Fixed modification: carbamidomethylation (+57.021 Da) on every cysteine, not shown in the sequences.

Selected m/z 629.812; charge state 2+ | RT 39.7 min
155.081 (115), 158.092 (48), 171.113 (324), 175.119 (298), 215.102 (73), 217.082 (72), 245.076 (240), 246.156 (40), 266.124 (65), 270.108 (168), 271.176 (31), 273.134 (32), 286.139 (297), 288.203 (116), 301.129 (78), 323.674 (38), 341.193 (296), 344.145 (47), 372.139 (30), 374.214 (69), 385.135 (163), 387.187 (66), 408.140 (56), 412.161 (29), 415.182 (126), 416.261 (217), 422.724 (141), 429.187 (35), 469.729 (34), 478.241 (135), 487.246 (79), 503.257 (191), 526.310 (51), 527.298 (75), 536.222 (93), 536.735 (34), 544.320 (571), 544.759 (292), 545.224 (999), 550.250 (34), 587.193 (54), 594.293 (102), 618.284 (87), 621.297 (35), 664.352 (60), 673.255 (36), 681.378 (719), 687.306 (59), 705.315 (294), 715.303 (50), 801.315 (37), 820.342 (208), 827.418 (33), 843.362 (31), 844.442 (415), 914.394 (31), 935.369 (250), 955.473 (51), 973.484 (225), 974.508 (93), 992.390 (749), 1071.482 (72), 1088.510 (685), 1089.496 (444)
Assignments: y1 +R (175.119), y2 +L (288.203), y3 +Q (416.261), y4 +Q (544.320), y5 +H (681.378), y5(2+) (341.193), y6 +Y (844.442), y6(2+) (422.724), y7 +E (973.484), y7(2+) (487.246), y8 +D (1088.510), y8(2+) (544.759), y9(2+) +V (594.293), b2 +AV (171.113), b3 +D (286.139), b4 +E (415.182), b6 +YH (715.303), b7 +Q (843.362), y1-NH3 (158.092), y2-NH3 (271.176), y4-H2O (526.310), y4-NH3 (527.298), y5-NH3 (664.352), y6-NH3 (827.418), y7-H2O (955.473), y7-H2O(2+) (478.241), y8-NH3 (1071.482), a4 (387.187), a6 (687.306), parent-NH3(2+) (621.297), int. VD (215.102), int. DE-CO (217.082), int. DE (245.076), int. HQ (266.124), int. YH-CO (273.134), int. YH (301.129), int. VDE (344.145), int. DEY (408.140), int. YHQ (429.187)
Shortlist:
- AVDEYHQQLR, 99%
PTMs: none; Monoisotopic mass: 1257.6102 Da; Intensity explained: 60%; Cleavages seen: 9 of 9; Protein's organism: Ruegeria pomeroyi; Precursor neutral mass: 1257.609 Da; Residues the ladder does not order: none
Likely also present: GLPGDDSDEQAR (2+), giving y2 (246.156), y3 (374.214), y4 (503.257), y5 (618.284), y6 (705.315), y7 (820.342), y8 (935.369), y9 (992.390)

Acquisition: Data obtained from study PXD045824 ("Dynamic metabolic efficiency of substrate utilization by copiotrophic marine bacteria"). The study's record names Alteromonas macleodii and Ruegeria pomeroyi DSS-3. The sample: strain: DSS-3; material: cells; medium: glucose + acetate. Protein digestion was performed with trypsin. Spectra were acquired on Orbitrap Fusion.